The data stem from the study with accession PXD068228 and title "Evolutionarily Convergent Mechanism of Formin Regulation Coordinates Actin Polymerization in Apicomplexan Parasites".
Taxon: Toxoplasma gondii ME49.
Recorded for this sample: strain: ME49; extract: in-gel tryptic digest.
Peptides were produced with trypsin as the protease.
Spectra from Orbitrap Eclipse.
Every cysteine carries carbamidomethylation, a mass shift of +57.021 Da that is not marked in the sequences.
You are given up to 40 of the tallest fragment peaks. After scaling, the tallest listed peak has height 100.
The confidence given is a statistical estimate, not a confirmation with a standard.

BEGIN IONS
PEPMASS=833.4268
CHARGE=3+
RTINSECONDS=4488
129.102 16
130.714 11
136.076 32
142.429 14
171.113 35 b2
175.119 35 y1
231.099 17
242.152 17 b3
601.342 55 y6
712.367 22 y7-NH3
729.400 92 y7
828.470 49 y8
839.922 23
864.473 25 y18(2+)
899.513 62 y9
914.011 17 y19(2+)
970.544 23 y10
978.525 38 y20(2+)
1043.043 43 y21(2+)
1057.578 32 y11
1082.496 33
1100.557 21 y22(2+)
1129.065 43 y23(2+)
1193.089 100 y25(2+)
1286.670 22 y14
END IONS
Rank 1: IGAGDEEVGRVEGTASAAVQGANALR (confidence 99%)
Modifications: none
Mass error: +2.6 ppm
Explained intensity: 83%
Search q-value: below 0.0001
Protein match: Transporter, major facilitator family protein (TGME49_253700, S8GIV8)
Organism: Toxoplasma gondii